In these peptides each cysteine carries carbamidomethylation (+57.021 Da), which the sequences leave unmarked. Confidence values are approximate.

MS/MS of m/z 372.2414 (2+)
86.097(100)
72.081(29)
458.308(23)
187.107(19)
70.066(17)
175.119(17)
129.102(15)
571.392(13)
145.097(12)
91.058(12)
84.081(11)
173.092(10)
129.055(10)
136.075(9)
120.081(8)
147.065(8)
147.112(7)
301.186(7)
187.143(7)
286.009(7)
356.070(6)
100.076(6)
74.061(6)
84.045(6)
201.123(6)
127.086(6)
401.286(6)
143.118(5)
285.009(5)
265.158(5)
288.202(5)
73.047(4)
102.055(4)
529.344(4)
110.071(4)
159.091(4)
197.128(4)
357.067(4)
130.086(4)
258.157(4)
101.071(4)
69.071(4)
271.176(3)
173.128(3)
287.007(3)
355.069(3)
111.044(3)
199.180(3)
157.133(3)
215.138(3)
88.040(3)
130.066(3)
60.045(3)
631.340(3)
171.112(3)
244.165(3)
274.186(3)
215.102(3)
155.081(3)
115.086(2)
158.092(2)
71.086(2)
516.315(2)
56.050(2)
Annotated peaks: 175.119 = y1; 288.202 = y2; 401.286 = y3; 458.308 = y4; 571.392 = y5; 173.092 = b2; 158.092 = y1-17; 271.176 = y2-17; 155.081 = b2-18; 145.097 = a2; 74.061 = imm(T); 86.097 = imm(L/I)
Best hit: ATIGLIR - 0.99
Modified residues: none
Molecular formula: C33H62N10O9
Precursor mass error: -2.5 ppm
Cleavages seen: 5 of 6
Protein's organism: Homo sapiens
Measured neutral mass: 742.468 Da
Residues the ladder does not order: A1-T2

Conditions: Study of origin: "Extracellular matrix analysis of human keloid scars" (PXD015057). The specimen is from Homo sapiens. Conditions of this sample: material: dermis (de-epithelialized skin); extract: 0.5 M sodium chloride (loosely bound ECM fraction). Proteins were proteolysed with trypsin. Spectra from Q Exactive.